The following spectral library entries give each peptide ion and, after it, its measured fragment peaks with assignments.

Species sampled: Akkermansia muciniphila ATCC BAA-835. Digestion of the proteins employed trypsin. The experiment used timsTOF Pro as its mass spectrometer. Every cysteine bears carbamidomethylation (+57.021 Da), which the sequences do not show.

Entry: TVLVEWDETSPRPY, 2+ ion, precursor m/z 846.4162
1694.783; 3 / 1693.625; 4 / 1691.823; 100 [p] / 1691.749; 6 / 1673.811; 14
1656.805; 3 / 1491.712; 43 [y12] / 1473.702; 8 [y12-H2O] / 1413.698; 6 [b12] / 1378.625; 17 [y11]
1279.558; 24 [y10] / 1160.553; 4 [b10] / 1153.491; 2 / 1150.515; 26 [y9] / 1142.539; 4 [b10-H2O]
1142.505; 2 / 1073.516; 7 [b9] / 1055.513; 3 [b9-H2O] / 972.459; 8 [b8] / 964.435; 31 [y8]
955.460; 2 / 873.406; 3 / 849.405; 22 [y7] / 843.419; 7 [b7] / 837.915; 4 [p-NH3++]
828.406; 4 / 825.410; 2 [b7-H2O] / 796.890; 3 / 772.350; 2 / 760.316; 2
746.840; 3 / 728.394; 17 [b6] / 720.366; 26 [y6] / 712.386; 2 / 710.385; 6 [b6-H2O]
707.349; 6 [b12++] / 700.400; 10 [a6] / 643.312; 2 / 643.232; 3 / 640.279; 7 [y10++]
629.324; 4 / 620.299; 2 / 619.317; 44 [y5] / 597.301; 2 / 542.317; 51 [b5]
532.286; 69 [y4] / 528.285; 3 / 524.306; 11 [b5-H2O] / 514.322; 5 [a5] / 497.298; 2
443.249; 4 / 435.232; 2 [y3] / 429.235; 3 / 425.239; 2 / 413.274; 39 [b4]
385.280; 7 [a4] / 342.205; 6 / 330.164; 3 / 314.207; 52 [b3] / 314.195; 8
282.154; 2 / 279.134; 11 [y2] / 269.187; 2 / 201.123; 4 [b2]
Estimated confidence: firm

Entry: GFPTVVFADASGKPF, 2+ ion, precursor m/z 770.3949
1538.786; 12 / 1335.719; 2 / 1335.690; 100 [y13] / 1238.649; 1 [y12] / 1137.595; 5 [y11]
1074.566; 2 / 1073.549; 2 / 1038.519; 15 [y10] / 976.496; 2 / 940.490; 2
939.454; 24 [y9] / 802.413; 2 / 794.389; 3 / 792.383; 5 [y8] / 777.395; 2
773.426; 1 / 762.396; 5 / 761.389; 1 [p-H2O++] / 748.404; 6 [b7] / 730.375; 4
728.361; 1 / 721.350; 6 [y7] / 677.325; 8 / 668.312; 1 / 659.347; 8 [y13-H2O++]
639.326; 1 [b13++] / 606.321; 7 [y6] / 601.336; 9 [b6] / 600.323; 1 / 591.283; 1
585.813; 2 / 583.320; 2 [b6-H2O] / 569.299; 1 [y11++] / 555.814; 1 / 555.327; 1
544.317; 3 / 538.279; 1 / 532.263; 2 / 530.254; 3 / 528.281; 2
517.313; 1 / 506.742; 1 / 502.265; 8 [b5] / 485.252; 2 / 484.256; 5 [b5-H2O]
474.277; 6 / 468.285; 2 / 459.220; 3 / 448.255; 8 [y4] / 403.185; 3
397.245; 9 [internal-PTVV] / 391.235; 1 [y3] / 386.190; 2 / 385.202; 2 / 374.168; 2
369.266; 2 / 369.250; 2 / 359.173; 2 / 324.155; 1 / 301.133; 1
298.182; 2 / 280.166; 1 / 263.139; 9 [y2] / 251.155; 1
Estimated confidence: firm